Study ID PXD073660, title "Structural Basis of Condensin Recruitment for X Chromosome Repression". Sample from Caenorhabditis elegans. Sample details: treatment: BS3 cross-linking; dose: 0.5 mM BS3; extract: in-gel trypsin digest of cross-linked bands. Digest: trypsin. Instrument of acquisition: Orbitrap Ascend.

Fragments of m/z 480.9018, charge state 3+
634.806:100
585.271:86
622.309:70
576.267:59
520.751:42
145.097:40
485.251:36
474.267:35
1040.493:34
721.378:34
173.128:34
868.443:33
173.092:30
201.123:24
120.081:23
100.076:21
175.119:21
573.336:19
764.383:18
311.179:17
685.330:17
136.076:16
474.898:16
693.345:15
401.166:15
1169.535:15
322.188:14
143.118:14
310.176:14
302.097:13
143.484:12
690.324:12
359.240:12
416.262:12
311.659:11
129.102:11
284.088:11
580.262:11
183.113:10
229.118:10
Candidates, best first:
* ATVED[Carbamidomethyl]FVHYFR 90%
PTMs: carbamidomethylation on D5
Elemental formula: C67H93N17O19
Intensity explained: 79%
Bonds covered: 10 of 10
From protein: Condensin complex subunit dpy-26 (dpy-26, G5EGE9)
Stretches of unproven order: none
Fragment annotation:
120.081,immonium F
136.076,immonium Y
145.097,a2
173.092,b2
173.128,internal-TV-CO
175.119,y1
183.113,internal-TV-H2O
201.123,internal-TV
229.118,internal-VE
284.088,internal-ED[Carbamidomethyl]-H2O
302.097,internal-ED[Carbamidomethyl]
311.659,y4^2
322.188,y2
401.166,internal-VED[Carbamidomethyl]
474.898,parent-H2O^3
485.251,y3
520.751,y7^2
576.267,y8-H2O^2
585.271,y8^2
622.309,y4
634.806,y9^2
685.330,y10^2
721.378,y5
868.443,y6
1040.493,y7
1169.535,y8